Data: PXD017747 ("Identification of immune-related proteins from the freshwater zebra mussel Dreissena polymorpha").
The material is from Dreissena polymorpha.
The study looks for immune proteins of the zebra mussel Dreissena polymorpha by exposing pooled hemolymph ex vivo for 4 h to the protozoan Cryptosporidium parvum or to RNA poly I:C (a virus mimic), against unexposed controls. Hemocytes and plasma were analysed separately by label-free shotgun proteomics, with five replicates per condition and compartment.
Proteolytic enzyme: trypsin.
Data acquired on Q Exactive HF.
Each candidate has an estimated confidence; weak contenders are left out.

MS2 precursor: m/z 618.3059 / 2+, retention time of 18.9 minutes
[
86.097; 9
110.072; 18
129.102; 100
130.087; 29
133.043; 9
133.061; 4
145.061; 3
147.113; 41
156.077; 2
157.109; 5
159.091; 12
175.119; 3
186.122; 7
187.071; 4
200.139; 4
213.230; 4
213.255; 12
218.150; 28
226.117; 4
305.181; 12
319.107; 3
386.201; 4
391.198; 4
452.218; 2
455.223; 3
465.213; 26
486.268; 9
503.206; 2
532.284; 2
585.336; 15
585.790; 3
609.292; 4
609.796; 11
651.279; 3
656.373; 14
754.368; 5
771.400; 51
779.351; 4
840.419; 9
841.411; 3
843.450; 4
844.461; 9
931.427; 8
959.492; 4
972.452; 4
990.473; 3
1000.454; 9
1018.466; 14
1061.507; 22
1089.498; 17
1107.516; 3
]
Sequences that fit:
#1 RLSEVADC[Carbamidomethyl]SAK, 0.99
Molecular formula: C49H86N16O19S
Precursor mass error: -0.3 ppm
Explained intensity: 77%
Bond coverage: 7 of 10
Source protein: Uncharacterized protein (DPMN_092321, A0A9D4R0W2)
Organism: Dreissena polymorpha
Observed mass: 1234.597 Da
Peaks accounted for:
m/z 147.11: y1
m/z 218.15: y2
m/z 305.18: y3
m/z 465.21: y4
m/z 651.28: y6
m/z 486.27: b4
m/z 585.34: b5
m/z 656.37: b6
m/z 771.40: b7
m/z 386.20: b7(2+)
m/z 931.43: b8
m/z 1018.47: b9
m/z 1089.50: b10
m/z 129.10: y1-18
m/z 130.09: y1-17
m/z 200.14: y2-18
m/z 754.37: b7-17
m/z 1000.45: b9-18
m/z 990.47: a9
m/z 1061.51: a10
m/z 609.80: parent-17(2+)
m/z 187.07: int AD
m/z 319.11: int C[Carbamidomethyl]SA
m/z 86.10: immonium L/I
m/z 133.04: immonium C(cam)